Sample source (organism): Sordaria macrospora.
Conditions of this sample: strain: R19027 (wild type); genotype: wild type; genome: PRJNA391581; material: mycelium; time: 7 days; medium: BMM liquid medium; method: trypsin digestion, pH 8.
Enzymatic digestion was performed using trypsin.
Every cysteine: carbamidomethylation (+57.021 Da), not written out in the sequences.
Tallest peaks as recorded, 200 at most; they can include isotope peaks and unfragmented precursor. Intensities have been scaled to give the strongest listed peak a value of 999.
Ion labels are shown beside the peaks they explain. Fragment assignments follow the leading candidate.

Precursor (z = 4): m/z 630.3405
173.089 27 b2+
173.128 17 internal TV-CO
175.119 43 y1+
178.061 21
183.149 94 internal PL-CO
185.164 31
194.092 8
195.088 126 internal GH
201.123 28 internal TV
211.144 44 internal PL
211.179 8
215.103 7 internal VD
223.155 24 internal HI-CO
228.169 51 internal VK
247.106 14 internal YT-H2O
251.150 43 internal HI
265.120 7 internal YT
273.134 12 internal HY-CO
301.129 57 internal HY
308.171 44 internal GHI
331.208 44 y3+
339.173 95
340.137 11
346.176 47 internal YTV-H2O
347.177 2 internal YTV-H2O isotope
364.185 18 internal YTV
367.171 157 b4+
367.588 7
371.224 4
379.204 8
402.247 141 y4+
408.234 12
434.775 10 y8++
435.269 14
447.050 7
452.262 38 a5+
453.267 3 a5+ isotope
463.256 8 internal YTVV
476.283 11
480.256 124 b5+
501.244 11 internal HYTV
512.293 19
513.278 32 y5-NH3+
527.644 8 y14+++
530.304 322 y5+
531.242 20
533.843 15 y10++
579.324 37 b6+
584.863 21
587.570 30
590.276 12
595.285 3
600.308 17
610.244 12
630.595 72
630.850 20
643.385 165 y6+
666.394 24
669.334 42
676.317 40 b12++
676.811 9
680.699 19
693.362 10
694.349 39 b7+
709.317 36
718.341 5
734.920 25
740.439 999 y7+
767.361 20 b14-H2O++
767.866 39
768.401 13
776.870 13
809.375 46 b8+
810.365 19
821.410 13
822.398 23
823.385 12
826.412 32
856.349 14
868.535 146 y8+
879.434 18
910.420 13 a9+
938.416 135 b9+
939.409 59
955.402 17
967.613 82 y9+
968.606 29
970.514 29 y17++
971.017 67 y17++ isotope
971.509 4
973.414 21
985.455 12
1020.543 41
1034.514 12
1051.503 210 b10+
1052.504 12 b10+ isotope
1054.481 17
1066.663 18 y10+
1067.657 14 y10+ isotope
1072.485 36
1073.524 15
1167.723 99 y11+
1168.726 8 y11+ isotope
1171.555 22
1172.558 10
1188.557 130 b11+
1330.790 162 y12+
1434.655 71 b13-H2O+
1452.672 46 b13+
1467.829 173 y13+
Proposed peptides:
1. TAGHIVDDEIHYTVVKPLQAGVR (firm, 99%)
PTMs: none
Chemical formula: C112H180N32O34
Calculated mass: 2517.3340 Da
Error: -0.4 ppm
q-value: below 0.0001
Protein match: Peptidase C14 caspase domain-containing protein (SMACR_00281, A0A8S9A945)
Location: 279-301
Organism: Sordaria macrospora
Measured neutral mass: 2517.333 Da
Residues the ladder does not order: T1-A2, G3-H4, G21-V22